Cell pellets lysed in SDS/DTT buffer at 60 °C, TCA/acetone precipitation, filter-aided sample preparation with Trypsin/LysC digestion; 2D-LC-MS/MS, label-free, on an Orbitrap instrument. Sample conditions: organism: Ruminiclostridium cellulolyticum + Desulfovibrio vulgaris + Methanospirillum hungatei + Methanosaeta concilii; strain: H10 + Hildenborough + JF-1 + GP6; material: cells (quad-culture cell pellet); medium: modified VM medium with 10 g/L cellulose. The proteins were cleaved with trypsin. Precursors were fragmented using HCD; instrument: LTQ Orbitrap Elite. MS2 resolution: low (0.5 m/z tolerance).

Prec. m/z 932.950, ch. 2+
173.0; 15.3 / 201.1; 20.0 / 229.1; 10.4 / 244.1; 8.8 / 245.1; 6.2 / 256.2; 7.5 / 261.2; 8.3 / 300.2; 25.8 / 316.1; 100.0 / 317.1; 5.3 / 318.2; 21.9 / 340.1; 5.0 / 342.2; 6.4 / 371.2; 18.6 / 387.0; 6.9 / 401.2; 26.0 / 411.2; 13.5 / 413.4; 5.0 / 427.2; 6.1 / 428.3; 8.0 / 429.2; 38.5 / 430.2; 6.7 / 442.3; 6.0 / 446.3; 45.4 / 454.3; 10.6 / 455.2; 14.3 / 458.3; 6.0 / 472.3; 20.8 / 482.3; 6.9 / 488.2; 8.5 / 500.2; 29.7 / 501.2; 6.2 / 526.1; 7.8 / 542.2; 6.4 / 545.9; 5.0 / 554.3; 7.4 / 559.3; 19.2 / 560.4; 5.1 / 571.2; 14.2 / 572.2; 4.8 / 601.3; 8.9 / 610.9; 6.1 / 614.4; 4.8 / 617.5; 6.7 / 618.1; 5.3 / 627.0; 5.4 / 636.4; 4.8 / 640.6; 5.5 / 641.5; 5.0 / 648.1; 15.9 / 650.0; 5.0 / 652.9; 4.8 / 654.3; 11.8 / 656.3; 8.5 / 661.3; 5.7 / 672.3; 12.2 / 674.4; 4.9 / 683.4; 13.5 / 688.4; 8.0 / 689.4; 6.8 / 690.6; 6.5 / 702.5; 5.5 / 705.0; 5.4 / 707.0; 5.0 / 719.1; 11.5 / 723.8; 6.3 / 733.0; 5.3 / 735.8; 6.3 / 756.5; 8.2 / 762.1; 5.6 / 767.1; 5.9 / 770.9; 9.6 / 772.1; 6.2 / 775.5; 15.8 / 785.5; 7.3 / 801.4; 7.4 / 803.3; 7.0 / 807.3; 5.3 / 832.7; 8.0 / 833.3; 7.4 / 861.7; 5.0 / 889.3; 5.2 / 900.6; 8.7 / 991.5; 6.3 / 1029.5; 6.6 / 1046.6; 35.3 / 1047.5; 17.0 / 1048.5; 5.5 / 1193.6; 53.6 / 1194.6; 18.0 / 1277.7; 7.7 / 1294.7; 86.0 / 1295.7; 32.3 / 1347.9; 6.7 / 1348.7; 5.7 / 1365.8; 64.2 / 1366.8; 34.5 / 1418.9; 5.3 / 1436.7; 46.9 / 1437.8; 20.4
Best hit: AEDLAATFDENEIKGNK (confident)
Modifications: none
Molecular formula: C79H125N21O31
Matched intensity: 71%
Bond coverage: 12 of 16
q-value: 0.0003
Species: Ruminiclostridium cellulolyticum
Assignments: b3 316.1, y11 1294.7, y12 1365.8, y10 1193.6, y13 1436.7, y4 446.3, b4 429.2, y9 1046.6, y12+i 1366.8, y11+i 1295.7, b5 500.2, a4 401.2, y3-H2O 300.2, y3 318.2, a5 472.3, y13+i 1437.8, b2 201.1, y5 559.3, y10+i 1194.6, y9+i 1047.5, y11(2+) 648.1, y14(2+) 775.5, a2 173.0, b6 571.2, y12(2+) 683.4, b4-H2O 411.2, b7 672.3, b7-H2O 654.3, y13(2+) 719.1, y2-NH3 244.1, y2 261.2, y4-H2O 428.3, y6 688.4, y11-NH3 1277.7, b8-H2O 801.4, y7-NH3 785.5, b5-H2O 482.3, b4+i 430.2, y9-NH3 1029.5, b5+i 501.2, y5+i 560.4, b6+i 572.2